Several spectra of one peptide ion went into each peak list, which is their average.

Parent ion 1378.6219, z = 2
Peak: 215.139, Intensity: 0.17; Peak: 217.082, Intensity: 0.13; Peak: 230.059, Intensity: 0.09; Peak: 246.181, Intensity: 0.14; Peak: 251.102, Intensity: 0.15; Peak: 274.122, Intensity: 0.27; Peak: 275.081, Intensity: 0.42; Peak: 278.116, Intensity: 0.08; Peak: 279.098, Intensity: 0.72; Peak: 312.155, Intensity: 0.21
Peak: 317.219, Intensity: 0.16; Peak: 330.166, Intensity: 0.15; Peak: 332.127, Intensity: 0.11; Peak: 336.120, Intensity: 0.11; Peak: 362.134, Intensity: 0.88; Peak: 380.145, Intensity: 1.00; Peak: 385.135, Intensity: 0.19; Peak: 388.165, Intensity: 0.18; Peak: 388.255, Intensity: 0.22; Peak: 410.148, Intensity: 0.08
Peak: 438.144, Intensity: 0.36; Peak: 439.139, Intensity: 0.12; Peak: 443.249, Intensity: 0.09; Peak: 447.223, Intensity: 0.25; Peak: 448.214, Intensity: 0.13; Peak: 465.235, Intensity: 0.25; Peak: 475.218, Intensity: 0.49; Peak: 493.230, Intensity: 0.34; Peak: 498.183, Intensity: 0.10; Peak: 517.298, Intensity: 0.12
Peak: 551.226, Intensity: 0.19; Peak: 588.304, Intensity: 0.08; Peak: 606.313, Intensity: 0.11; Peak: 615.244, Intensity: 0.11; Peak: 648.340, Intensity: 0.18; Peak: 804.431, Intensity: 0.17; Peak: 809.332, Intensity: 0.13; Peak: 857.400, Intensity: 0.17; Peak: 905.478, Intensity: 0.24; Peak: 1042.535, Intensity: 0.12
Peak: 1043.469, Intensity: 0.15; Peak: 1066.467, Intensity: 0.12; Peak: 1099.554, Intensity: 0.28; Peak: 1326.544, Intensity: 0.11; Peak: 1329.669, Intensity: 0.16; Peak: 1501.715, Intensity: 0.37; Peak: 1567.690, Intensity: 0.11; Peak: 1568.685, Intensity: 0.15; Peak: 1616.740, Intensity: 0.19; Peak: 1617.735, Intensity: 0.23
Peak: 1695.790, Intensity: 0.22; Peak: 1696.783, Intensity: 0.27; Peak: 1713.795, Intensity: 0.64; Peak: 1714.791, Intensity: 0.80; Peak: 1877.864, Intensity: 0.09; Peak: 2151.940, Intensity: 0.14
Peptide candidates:
- YDTIIC[+57.0215]NYPN[+0.9840]GDMVGHTGVMEAAVK	confident
PTMs: carbamidomethylation on C6 and deamidation on N10
Matched intensity: 86%
Bonds covered: 17 of 24
Protein: 2,3-bisphosphoglycerate-independent phosphoglycerate mutase (gpmI, P37689)
Organism: Escherichia coli
Order not shown by the fragments: Y1-D2, C6-Y8, G11-D12, M13-V14, G18-V19, V24-K25
Identified fragments: internal-TI (215.139); internal-DT (217.082); y2 (246.181); a2 (251.102); internal-IC[+57.0215] (274.122); internal-C[+57.0215]N (275.081); internal-NY (278.116); b2 (279.098); internal-DTI-H2O (312.155); y3 (317.219); internal-DTI (330.166); internal-MEA (332.127); b3-H2O (362.134); b3 (380.145); internal-PN[+0.9840]GD (385.135); internal-IC[+57.0215]N (388.165); y4 (388.255); internal-C[+57.0215]NY (438.144); internal-DTII (443.249); a4 (465.235); b4-H2O (475.218); b4 (493.230); y5 (517.298); internal-IC[+57.0215]NY (551.226); b5-H2O (588.304); b5 (606.313); internal-PN[+0.9840]GDMV (615.244); y6 (648.340); y8 (804.431); y17^2 (857.400); y9 (905.478); y10 (1042.535); y11 (1099.554); y13 (1329.669); y15 (1501.715); y16 (1616.740); y16 M+1 (1617.735); y17-H2O (1695.790); y17-H2O M+1 (1696.783); y17 (1713.795); y17 M+1 (1714.791)

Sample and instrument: This sample is of Escherichia coli origin. The method of fragmentation was HCD.